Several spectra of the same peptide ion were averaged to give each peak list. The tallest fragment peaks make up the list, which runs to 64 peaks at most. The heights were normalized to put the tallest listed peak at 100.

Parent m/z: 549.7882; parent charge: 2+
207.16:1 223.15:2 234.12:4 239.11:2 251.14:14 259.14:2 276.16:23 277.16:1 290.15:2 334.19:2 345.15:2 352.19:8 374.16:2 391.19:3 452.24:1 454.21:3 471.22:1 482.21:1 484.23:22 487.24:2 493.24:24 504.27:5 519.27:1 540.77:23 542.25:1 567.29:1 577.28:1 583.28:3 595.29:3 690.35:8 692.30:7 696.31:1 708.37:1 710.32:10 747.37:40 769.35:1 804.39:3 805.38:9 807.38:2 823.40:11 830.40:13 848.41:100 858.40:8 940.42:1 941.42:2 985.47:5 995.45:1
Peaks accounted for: y2 +TR (276.16), y3 +D (391.19), y4 +L (504.27), y5 +W (690.35), y6 +G (747.37), y7 +T (848.41), y8 +H (985.47), y8²⁺ (493.24), b2 +IH (251.14), b3 +T (352.19), b5 +GW (595.29), b6 +L (708.37), b7 +D (823.40), y2-NH3 (259.14), y3-NH3 (374.16), y4-NH3 (487.24), y7-H2O (830.40), y8-H2O²⁺ (484.23), b5-H2O (577.28), b7-H2O (805.38), a2 (223.15), a5 (567.29), p-H2O²⁺ (540.77), HT internal (239.11), TGW internal (345.15), HTGW internal (482.21), y2 iso1 (277.16)
Best match: IHTGWLDTR
Certainty: 99%
Could also be: none close
Molecular formula: C49H75N15O14
Bonds covered: 7 of 8

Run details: Material from Zea mays was analysed. Peptide fragmentation: CID.